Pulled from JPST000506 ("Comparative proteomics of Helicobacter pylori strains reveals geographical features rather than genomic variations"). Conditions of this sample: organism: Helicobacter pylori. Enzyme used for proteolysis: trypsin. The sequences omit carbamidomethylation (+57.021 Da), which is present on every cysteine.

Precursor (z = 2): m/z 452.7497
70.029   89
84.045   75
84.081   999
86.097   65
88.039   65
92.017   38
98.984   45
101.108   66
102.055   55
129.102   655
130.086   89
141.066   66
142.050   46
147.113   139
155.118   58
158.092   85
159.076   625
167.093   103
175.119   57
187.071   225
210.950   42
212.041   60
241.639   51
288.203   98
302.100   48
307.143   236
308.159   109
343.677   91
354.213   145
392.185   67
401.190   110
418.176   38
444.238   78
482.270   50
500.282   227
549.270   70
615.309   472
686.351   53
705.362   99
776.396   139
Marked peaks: 84.045 (imm E-H2O); 84.081 (imm K-NH3); 86.097 (imm L/I); 101.108 (a1); 102.055 (imm E); 129.102 (y1-H2O); 130.086 (y1-NH3); 147.113 (y1); 307.143 (y2); 418.176 (y3-H2O); 444.238 (precursor-NH3^2); 549.270 (y4); 705.362 (y6); 776.396 (y7)
Putative IDs:
- KAGVLECK - 99%
Mods: only the fixed ones | Molecular formula: C38H69N11O12S | Species: Helicobacter pylori | Precursor neutral mass: 903.485 Da | Residues whose order the peaks leave open: G3-V4, L5-E6